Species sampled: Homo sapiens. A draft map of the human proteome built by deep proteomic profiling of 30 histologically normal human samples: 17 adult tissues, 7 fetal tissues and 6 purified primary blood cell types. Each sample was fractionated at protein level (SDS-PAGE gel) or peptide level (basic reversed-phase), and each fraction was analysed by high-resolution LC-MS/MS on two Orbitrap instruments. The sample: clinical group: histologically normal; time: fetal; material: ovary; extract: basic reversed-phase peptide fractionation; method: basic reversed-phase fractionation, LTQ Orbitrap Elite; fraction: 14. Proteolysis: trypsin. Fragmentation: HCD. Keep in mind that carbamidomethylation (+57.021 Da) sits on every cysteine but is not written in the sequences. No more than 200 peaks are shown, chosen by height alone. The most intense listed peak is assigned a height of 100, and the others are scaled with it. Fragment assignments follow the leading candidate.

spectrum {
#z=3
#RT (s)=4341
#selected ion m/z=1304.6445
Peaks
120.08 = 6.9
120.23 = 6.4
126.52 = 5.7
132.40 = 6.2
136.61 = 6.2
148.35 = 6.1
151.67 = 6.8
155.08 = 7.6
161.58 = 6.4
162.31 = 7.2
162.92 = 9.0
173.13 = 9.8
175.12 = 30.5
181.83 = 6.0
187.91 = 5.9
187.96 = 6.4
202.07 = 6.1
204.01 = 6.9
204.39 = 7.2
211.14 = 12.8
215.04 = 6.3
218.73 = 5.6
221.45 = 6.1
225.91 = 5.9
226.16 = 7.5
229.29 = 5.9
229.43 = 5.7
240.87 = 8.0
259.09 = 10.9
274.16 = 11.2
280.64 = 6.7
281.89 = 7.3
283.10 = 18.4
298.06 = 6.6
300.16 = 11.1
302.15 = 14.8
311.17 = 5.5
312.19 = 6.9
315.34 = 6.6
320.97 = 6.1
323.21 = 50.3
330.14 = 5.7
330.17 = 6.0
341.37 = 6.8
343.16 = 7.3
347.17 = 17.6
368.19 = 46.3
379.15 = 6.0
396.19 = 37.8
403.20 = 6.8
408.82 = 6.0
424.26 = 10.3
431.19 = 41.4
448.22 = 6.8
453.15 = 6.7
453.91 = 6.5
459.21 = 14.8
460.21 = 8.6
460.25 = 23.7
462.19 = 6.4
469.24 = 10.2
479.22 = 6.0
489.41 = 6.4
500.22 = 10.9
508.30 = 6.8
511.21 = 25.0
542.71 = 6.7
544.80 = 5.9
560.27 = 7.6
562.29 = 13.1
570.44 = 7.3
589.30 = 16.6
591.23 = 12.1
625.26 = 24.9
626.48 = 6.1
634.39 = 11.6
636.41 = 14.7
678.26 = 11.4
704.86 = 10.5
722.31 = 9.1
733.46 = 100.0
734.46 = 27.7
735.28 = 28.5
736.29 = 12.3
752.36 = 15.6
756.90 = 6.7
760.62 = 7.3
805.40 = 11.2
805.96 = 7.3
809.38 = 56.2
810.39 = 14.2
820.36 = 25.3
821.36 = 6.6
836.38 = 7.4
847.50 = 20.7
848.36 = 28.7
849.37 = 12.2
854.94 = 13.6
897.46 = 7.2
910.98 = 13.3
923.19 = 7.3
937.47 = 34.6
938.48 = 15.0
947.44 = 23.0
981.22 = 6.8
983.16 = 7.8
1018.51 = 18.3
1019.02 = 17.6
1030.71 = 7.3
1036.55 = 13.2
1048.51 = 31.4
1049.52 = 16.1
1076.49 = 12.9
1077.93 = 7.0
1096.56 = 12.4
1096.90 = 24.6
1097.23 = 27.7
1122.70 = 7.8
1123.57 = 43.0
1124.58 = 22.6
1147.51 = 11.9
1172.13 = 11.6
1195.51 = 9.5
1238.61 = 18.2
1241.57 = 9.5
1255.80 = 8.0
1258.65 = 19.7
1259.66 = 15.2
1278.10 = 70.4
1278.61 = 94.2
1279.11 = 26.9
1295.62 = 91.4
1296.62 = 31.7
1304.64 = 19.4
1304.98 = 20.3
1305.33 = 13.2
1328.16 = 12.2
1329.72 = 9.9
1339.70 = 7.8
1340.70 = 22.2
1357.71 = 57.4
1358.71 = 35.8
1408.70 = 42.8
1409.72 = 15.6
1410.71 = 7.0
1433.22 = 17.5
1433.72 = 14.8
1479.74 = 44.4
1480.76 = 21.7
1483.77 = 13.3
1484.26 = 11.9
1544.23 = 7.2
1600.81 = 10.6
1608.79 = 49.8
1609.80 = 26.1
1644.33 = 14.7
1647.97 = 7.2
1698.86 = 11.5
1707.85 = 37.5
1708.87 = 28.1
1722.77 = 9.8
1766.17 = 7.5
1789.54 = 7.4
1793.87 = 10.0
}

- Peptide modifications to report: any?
  Yes, namely cyclisation to pyroglutamate on the N-terminus.

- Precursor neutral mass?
  Subtract 1.00728 from the m/z and multiply the result by 3: 3910.912 Da.

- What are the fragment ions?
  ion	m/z
y1	175.12
y3	347.17
y4	460.25
y5	589.30
y6	752.36
y7	809.38
y8	937.47
y8^2	469.24
y9	1036.55
y10	1123.57
y10^2	562.29
y11	1238.61
y12	1295.62
y13	1408.70
y13^2	704.86
y14	1479.74
y15	1608.79
y16	1707.85
y17^2	910.98
y24^2	1278.10
y31^2	1644.33
b3	283.10
b4	396.19
b5	511.21
b6	625.26
b7	722.31
b10	1048.51
b12	1258.65
b13	1357.71
y3-NH3	330.14
b13-H2O	1339.70
b13-NH3	1340.70
a4	368.19
a13	1329.72
precursor^3	1304.64
int. PG	155.08
int. PL	211.14
int. PK	226.16
int. VEA	300.16
int. PGF	302.15
int. TPL	312.19
int. PPK	323.21
int. NID	343.16
int. PPKT	424.26
int. PGFE	431.19
int. PGFEC	591.23
int. PPKTPL	634.39
int. PKTPLV	636.41
immonium F	120.08
y8 M+1	938.48
b10 M+1	1049.52
y10 M+1	1124.58
b12 M+1	1259.66
y24^2 M+1	1278.61
y24^2 M+2	1279.11
y12 M+1	1296.62
precursor^3 M+1	1304.98
b13 M+1	1358.71
y13 M+1	1409.72
y13 M+2	1410.71
y15 M+1	1609.80

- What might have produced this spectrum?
  [Gln->pyro-Glu]-QGNIDNPPKTPLVPGFECSGIVEALGDSVKGYEIGDR (0.99)

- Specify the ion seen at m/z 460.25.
  The peak at m/z 460.25 is y4: the last 4 residues (IGDR), charge 1+.

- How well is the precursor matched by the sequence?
  A theoretical m/z of 1304.6422 puts the error at +1.8 ppm.

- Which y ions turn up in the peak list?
  y1, y3, y4, y5, y6, y7, y8, y9, y10, y11, y12, y13, y14, y15, y16, y17, y24 and y31.